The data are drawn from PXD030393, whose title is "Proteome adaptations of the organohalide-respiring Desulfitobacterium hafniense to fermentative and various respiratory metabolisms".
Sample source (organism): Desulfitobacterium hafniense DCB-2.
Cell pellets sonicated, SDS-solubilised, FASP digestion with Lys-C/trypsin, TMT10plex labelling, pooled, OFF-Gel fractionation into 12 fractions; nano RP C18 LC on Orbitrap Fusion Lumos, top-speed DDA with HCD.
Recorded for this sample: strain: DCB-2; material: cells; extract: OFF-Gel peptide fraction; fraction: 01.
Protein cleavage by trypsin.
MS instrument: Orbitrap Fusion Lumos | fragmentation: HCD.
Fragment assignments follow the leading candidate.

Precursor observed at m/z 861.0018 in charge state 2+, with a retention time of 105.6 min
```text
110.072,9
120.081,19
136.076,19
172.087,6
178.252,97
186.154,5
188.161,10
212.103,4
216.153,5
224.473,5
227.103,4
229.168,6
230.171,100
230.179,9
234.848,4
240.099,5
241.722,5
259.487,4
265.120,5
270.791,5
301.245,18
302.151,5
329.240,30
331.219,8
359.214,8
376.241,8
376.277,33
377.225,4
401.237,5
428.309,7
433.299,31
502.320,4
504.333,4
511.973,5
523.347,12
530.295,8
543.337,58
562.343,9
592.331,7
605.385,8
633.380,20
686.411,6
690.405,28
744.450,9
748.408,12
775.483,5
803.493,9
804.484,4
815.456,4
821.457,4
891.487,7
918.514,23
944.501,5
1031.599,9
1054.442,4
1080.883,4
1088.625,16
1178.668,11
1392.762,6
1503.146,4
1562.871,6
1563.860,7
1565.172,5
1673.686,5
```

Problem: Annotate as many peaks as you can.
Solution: 376.277: y1, 433.299: y2, 562.343: y3, 633.380: y4, 748.408: y5, 918.514: y7, 1031.599: y8, 1178.668: y9, 1392.762: y11, 329.240: b1, 428.309: b2, 543.337: b3, 690.405: b4, 803.493: b5, 1088.625: b8, 301.245: a1, 120.081: Imm-F, 230.171: tag ion

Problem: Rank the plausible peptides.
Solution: {"(tmt)-VVDFIGIDAEGK(tmt)": "99%"}

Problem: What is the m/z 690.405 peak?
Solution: Ion: b4. m/z: 690.405. Corresponds to the first 4 residues (VVDF), charge 1+.

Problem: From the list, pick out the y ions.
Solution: y1, y2, y3, y4, y5, y7, y8, y9 and y11.